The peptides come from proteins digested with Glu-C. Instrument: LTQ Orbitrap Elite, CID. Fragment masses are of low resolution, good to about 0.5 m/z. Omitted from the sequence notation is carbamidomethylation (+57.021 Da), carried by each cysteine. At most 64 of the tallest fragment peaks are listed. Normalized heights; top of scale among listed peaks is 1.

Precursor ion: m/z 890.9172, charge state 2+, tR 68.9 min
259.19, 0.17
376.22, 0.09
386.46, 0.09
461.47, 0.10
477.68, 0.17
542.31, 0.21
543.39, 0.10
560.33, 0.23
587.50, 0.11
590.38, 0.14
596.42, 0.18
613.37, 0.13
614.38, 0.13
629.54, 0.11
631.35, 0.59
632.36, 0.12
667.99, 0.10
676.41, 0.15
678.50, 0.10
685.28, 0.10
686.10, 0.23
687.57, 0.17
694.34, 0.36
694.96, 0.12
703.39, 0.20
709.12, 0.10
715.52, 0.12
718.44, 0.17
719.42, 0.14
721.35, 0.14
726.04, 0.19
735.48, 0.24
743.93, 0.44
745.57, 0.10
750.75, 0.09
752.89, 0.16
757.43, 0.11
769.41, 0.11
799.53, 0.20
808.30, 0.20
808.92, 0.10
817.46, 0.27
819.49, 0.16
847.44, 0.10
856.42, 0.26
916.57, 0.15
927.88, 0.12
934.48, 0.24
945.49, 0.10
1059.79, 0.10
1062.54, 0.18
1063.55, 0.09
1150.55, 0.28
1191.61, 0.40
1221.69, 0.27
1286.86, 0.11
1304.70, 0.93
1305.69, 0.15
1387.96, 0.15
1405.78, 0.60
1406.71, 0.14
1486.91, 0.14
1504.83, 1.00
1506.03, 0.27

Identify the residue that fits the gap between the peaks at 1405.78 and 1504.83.
That is a gap of 99.05, so it matches valine (V) (residue mass 99.07).

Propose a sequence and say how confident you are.
NMKSVASTDQELTVEE
Confidence: 99%

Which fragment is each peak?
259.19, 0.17 y2-H2O
376.22, 0.09 y3
386.46, 0.09 ?
461.47, 0.10 ?
477.68, 0.17 ?
542.31, 0.21 b5-H2O
543.39, 0.10 ?
560.33, 0.23 b5
587.50, 0.11 ?
590.38, 0.14 y5
596.42, 0.18 ?
613.37, 0.13 b6-H2O
614.38, 0.13 ?
629.54, 0.11 ?
631.35, 0.59 b6
632.36, 0.12 b6 isotope
667.99, 0.10 ?
676.41, 0.15 ?
678.50, 0.10 ?
685.28, 0.10 ?
686.10, 0.23 ?
687.57, 0.17 ?
694.34, 0.36 ?
694.96, 0.12 ?
703.39, 0.20 ?
709.12, 0.10 ?
715.52, 0.12 ?
718.44, 0.17 b7
719.42, 0.14 y6
721.35, 0.14 ?
726.04, 0.19 ?
735.48, 0.24 ?
743.93, 0.44 b14-H2O²⁺
745.57, 0.10 ?
750.75, 0.09 ?
752.89, 0.16 ?
757.43, 0.11 ?
769.41, 0.11 ?
799.53, 0.20 ?
808.30, 0.20 ?
808.92, 0.10 ?
817.46, 0.27 b15²⁺
819.49, 0.16 b8
847.44, 0.10 y7
856.42, 0.26 ?
916.57, 0.15 b9-H2O
927.88, 0.12 ?
934.48, 0.24 b9
945.49, 0.10 y8-NH3
1059.79, 0.10 ?
1062.54, 0.18 b10
1063.55, 0.09 y9
1150.55, 0.28 y10
1191.61, 0.40 b11
1221.69, 0.27 y11
1286.86, 0.11 ?
1304.70, 0.93 b12
1305.69, 0.15 b12 isotope
1387.96, 0.15 ?
1405.78, 0.60 b13
1406.71, 0.14 b13 isotope
1486.91, 0.14 ?
1504.83, 1.00 b14
1506.03, 0.27 b14 isotope

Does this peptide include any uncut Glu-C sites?
Total missed: 2 (after E11 and E15).

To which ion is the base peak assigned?
The peak at m/z 1504.83 is assigned to b14, which represents the first 14 residues (NMKSVASTDQELTV), charge 1+.

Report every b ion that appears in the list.
b5, b6, b7, b8, b9, b10, b11, b12, b13, b14 and b15.

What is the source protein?
Checkpoint signal transducer rad24 (rad24, P42656), residues 28 to 43.